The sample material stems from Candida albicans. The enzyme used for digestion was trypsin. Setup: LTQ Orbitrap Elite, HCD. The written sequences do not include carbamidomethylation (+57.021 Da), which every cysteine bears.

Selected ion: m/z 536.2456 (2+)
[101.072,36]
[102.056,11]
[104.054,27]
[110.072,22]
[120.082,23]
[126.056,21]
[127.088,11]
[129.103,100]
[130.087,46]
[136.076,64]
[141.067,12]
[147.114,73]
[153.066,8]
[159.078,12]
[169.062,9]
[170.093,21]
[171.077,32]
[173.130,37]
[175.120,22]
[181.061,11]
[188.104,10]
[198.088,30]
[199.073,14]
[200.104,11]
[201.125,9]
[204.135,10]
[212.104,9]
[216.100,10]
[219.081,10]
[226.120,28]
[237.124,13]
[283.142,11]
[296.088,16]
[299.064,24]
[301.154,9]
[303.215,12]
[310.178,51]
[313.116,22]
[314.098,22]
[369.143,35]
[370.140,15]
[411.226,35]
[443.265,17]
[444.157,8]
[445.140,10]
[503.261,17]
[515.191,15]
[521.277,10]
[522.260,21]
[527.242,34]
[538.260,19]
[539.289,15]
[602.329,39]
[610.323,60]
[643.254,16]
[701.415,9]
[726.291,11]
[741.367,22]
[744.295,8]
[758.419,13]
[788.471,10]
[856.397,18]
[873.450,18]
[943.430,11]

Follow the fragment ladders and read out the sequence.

The precursor ion at m/z 536.2456 carries charge 2+, so its neutral mass is 1070.477 Da.

Here is the y series, read from the C-terminus and starting from water plus a proton (19.018):
y1 147.114: +128.096 = K
y2 310.178: +163.064 = Y
y3 411.226: +101.048 = T
y4 539.289: +128.063 = Q
y5 610.323: +71.034 = A
y6 741.367: +131.044 = M
y7 856.397: +115.030 = D
y8 943.430: +87.033 = S
From the final y ion to the whole peptide (MH+): 128.05 = Q

The peptide in the match is QSDMAQTYK, at 1070.470 Da by calculation.

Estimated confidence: 99%
Peak assignments: 147.114 (y1) | 310.178 (y2) | 411.226 (y3) | 539.289 (y4) | 610.323 (y5) | 741.367 (y6) | 856.397 (y7) | 943.430 (y8) | 216.100 (b2) | 129.103 (y1-H2O) | 130.087 (y1-NH3) | 521.277 (y4-H2O) | 522.260 (y4-NH3) | 198.088 (b2-H2O) | 199.073 (b2-NH3) | 313.116 (b3-H2O) | 314.098 (b3-NH3) | 444.157 (b4-H2O) | 445.140 (b4-NH3) | 515.191 (b5-H2O) | 643.254 (b6-H2O) | 744.295 (b7-H2O) | 101.072 (a1) | 188.104 (a2) | 527.242 (prec-H2O^2+) | 200.104 (internal AQ) | 283.142 (internal AQT-H2O) | 301.154 (internal AQT) | 104.054 (immonium M) | 136.076 (immonium Y)